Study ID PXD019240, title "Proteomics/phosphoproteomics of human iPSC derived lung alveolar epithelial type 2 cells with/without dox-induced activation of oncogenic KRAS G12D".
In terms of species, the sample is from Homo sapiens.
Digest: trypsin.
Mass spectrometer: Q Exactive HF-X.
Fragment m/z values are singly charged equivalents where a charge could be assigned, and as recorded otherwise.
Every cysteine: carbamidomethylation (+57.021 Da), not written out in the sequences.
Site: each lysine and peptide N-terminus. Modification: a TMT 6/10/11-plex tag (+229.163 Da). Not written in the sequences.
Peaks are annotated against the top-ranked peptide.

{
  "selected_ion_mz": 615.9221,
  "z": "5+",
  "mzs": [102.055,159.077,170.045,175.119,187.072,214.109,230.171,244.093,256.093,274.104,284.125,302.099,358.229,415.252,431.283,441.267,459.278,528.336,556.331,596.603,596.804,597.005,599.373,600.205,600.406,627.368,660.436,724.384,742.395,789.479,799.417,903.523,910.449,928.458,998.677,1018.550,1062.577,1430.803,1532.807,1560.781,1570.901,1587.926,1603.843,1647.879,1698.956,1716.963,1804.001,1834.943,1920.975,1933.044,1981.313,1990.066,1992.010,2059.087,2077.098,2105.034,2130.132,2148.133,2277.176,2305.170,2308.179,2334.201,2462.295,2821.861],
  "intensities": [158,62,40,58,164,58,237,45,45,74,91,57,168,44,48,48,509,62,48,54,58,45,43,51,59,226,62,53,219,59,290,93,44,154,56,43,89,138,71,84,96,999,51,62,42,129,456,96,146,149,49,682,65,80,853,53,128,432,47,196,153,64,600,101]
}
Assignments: y1 at 175.119; y4 at 660.436; y5 at 789.479; y8 at 1062.577; y11 at 1587.926; y12 at 1716.963; y13 at 1804.001; y14 at 1933.044; y15 at 1990.066; y16 at 2077.098; y17 at 2148.133; y18 at 2277.176; y19 at 2334.201; b1 at 358.229; b2 at 459.278; b3 at 556.331; b4 at 627.368; b5 at 742.395; b6 at 799.417; b7 at 928.458; y11-NH3 at 1570.901; y12-H2O at 1698.956; y16-H2O at 2059.087; y17-H2O at 2130.132; b2-H2O at 441.267; b5-H2O at 724.384; b7-H2O at 910.449; a2 at 431.283; a3 at 528.336; a4 at 599.373; internal AS at 159.077; internal AD at 187.072; internal ADG at 244.093; internal SGE-H2O at 256.093; internal SGE at 274.104; internal PAD at 284.125; internal DGE at 302.099; immonium E at 102.055; tag ion at 230.171
Shortlist:
1. QTPADGEASGESEPAKGSEEAKGR | 99%
PTMs: only the fixed ones
Molecular formula: C119[13C]12H214N33[15N]3O48
Monoisotopic mass: 3074.5725 Da
Precursor error: +0.5 ppm
Matched intensity: 75%
Bond coverage: 17 of 23
Source protein: Solute carrier family 12 member 2 (SLC12A2, P55011)
Position in protein: 115-138
Species: Homo sapiens
Observed mass: 3074.574 Da
Order not shown by the fragments: P14-K16, G17-E19, A21-G23